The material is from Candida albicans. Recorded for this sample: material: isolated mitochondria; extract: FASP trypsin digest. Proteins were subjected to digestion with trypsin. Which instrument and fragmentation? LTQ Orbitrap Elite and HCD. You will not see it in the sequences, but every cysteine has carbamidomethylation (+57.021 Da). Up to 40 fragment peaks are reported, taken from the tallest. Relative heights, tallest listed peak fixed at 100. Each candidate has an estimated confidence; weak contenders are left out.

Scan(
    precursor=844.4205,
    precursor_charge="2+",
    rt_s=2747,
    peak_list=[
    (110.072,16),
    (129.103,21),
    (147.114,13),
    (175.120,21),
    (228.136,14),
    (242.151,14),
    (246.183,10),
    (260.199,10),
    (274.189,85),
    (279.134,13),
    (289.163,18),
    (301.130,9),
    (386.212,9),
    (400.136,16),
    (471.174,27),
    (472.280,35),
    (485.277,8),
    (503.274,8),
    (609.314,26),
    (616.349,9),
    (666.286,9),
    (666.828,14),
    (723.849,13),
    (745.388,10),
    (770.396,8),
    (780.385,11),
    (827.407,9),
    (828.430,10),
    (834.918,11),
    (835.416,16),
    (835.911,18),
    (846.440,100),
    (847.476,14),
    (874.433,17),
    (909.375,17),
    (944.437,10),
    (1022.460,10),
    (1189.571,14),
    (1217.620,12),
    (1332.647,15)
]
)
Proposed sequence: GALNN(+0.98)GGTKEELNDVR (confident)
Elemental formula: C68H114N22O28 | Monoisotopic mass: 1686.8173 Da | Matched intensity: 39% | Cleavages seen: 9 of 15 | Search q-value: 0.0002 | Protein's organism: Candida albicans | Measured neutral mass: 1686.826 Da | Residues the ladder does not order: G1-A2, G6-K9, L12-D14
What each peak is: {"y1": 175.120, "y2": 274.189, "y5": 616.349, "y6": 745.388, "y7": 874.433, "y11": 1217.620, "y11++": 609.314, "y12": 1332.647, "y12++": 666.828, "y13++": 723.849, "y14++": 780.385, "b3": 242.151, "precursor-H2O++": 835.416, "precursor-NH3++": 835.911}